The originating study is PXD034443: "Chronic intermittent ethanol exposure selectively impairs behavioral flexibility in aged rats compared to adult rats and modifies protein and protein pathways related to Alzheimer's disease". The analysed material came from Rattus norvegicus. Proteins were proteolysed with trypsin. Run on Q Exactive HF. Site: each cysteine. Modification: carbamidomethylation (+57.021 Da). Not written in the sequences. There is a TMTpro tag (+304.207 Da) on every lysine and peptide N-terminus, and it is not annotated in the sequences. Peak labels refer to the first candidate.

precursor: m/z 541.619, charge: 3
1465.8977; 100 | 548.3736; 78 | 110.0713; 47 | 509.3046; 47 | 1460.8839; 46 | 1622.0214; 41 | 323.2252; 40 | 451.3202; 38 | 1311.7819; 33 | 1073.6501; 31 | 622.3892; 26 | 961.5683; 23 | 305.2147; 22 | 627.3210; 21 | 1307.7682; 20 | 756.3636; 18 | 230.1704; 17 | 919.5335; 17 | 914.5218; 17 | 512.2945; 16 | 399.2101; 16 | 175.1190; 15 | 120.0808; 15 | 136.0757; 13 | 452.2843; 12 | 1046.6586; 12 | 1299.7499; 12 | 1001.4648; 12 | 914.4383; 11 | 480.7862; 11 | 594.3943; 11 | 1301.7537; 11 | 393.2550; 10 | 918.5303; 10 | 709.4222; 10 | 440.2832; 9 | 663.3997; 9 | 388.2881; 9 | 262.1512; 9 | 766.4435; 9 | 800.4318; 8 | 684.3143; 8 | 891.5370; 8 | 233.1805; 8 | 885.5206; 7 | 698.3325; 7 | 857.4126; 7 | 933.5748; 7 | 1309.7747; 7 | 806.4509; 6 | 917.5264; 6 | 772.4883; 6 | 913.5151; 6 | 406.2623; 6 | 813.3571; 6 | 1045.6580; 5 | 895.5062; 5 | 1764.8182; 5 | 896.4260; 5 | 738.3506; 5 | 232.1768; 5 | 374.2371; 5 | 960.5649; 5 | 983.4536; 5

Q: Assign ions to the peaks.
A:
- 110.07: imm(H)
- 120.08: imm(F)
- 175.12: y1
- 262.15: y2
- 305.21: whole tag
- 399.21: y3
- 452.28: b1
- 509.30: b2
- 512.29: y4
- 594.39: a3
- 622.39: b3
- 627.32: y5
- 709.42: b4
- 738.35: y6-H2O
- 756.36: y6
- 766.44: b5
- 857.41: y7
- 896.43: y8-H2O
- 914.44: y8
- 983.45: y9-H2O
- 1001.46: y9

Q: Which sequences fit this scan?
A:
- FGLSGTEDIHSR, probability 99%

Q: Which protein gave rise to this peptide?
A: PAXX, non-homologous end joining factor (Paxx, A0A0G2QC22), residues 86 to 97.

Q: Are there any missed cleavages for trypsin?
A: No missed sites.

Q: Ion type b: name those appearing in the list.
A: b1, b2, b3, b4 and b5.